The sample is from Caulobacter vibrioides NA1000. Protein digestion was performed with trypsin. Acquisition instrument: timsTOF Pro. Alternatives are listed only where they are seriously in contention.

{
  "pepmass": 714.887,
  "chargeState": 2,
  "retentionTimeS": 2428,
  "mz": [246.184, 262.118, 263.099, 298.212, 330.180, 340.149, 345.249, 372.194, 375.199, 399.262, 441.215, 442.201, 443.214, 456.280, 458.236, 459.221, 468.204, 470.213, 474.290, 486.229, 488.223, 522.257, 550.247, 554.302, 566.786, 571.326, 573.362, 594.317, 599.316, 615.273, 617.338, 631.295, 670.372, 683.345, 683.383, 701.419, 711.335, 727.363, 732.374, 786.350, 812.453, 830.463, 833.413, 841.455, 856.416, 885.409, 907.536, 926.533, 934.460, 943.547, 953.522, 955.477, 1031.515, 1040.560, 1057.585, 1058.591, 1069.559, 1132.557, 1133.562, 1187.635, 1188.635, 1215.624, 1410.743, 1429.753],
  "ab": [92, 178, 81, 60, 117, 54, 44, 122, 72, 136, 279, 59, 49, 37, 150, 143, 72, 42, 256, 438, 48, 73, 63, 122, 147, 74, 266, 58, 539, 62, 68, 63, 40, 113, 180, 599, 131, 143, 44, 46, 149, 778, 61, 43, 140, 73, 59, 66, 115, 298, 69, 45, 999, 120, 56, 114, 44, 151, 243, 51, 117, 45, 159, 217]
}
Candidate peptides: {"[-18.0106]-EIFNLEQVEVVK": "favoured"}
Peak assignments:
246.184: y2
262.118: internal FN
345.249: y3
372.194: b3
375.199: internal IFN
456.280: y4-H2O
458.236: a4
474.290: y4
486.229: b4
571.326: a5
573.362: y5
594.317: y10-NH3++
599.316: b5
701.419: y6
711.335: b6-NH3
812.453: y7-H2O
830.463: y7
856.416: b7
926.533: y8-NH3
943.547: y8
955.477: b8
1040.560: y9-NH3
1057.585: y9
1187.635: y10-NH3